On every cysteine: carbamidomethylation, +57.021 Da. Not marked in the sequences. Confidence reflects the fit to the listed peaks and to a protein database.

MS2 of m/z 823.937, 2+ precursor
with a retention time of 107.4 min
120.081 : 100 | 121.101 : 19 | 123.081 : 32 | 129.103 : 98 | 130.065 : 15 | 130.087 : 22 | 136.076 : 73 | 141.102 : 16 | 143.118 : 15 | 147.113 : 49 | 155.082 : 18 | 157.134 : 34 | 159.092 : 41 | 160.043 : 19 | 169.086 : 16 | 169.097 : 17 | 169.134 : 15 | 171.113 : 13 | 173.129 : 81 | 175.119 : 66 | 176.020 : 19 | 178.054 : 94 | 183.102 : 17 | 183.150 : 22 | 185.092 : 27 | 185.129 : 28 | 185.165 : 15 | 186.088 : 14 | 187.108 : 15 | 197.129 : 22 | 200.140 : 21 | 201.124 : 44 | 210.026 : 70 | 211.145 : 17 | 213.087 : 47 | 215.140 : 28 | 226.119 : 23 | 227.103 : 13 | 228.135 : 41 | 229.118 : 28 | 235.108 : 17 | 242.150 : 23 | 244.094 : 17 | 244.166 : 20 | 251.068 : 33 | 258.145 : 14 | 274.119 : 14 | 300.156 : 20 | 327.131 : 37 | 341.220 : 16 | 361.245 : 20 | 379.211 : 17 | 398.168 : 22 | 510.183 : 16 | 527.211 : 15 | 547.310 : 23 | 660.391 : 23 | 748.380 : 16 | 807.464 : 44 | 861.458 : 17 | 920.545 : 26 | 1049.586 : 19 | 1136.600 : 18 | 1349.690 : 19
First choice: SIPDNAEIFIADTLK
Confidence: 0.99
Modified residues: none
Elemental formula: C74H119N17O25
Theoretical neutral mass: 1645.8563 Da
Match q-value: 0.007
Neutral mass: 1645.859 Da
Stretches of unproven order: S1-I2, D4-A6, A11-D12, T13-L14
Fragment annotation:
120.081 : 100 <imm(F)> | 121.101 : 19 <?> | 123.081 : 32 <?> | 129.103 : 98 <y1-H2O> | 130.065 : 15 <?> | 130.087 : 22 <y1-NH3> | 136.076 : 73 <?> | 141.102 : 16 <?> | 143.118 : 15 <?> | 147.113 : 49 <y1> | 155.082 : 18 <?> | 157.134 : 34 <?> | 159.092 : 41 <?> | 160.043 : 19 <?> | 169.086 : 16 <?> | 169.097 : 17 <?> | 169.134 : 15 <?> | 171.113 : 13 <?> | 173.129 : 81 <a2> | 175.119 : 66 <?> | 176.020 : 19 <?> | 178.054 : 94 <?> | 183.102 : 17 <?> | 183.150 : 22 <?> | 185.092 : 27 <?> | 185.129 : 28 <?> | 185.165 : 15 <?> | 186.088 : 14 <?> | 187.108 : 15 <?> | 197.129 : 22 <?> | 200.140 : 21 <?> | 201.124 : 44 <b2> | 210.026 : 70 <?> | 211.145 : 17 <?> | 213.087 : 47 <?> | 215.140 : 28 <?> | 226.119 : 23 <?> | 227.103 : 13 <?> | 228.135 : 41 <?> | 229.118 : 28 <?> | 235.108 : 17 <?> | 242.150 : 23 <?> | 244.094 : 17 <?> | 244.166 : 20 <?> | 251.068 : 33 <?> | 258.145 : 14 <?> | 274.119 : 14 <?> | 300.156 : 20 <int(IAD)> | 327.131 : 37 <int(PDN)> | 341.220 : 16 <?> | 361.245 : 20 <y3> | 379.211 : 17 <?> | 398.168 : 22 <int(PDNA)> | 510.183 : 16 <?> | 527.211 : 15 <int(PDNAE)> | 547.310 : 23 <y5> | 660.391 : 23 <y6> | 748.380 : 16 <?> | 807.464 : 44 <y7> | 861.458 : 17 <?> | 920.545 : 26 <y8> | 1049.586 : 19 <y9> | 1136.600 : 18 <?> | 1349.690 : 19 <y12>

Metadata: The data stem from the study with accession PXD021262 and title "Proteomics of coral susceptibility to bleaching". Recorded for this sample: organism: Montipora capitata; material: coral tissue and skeletal matrix. The protein sample was treated with trypsin for digestion. The instrument was Q Exactive, and the fragmentation method was HCD.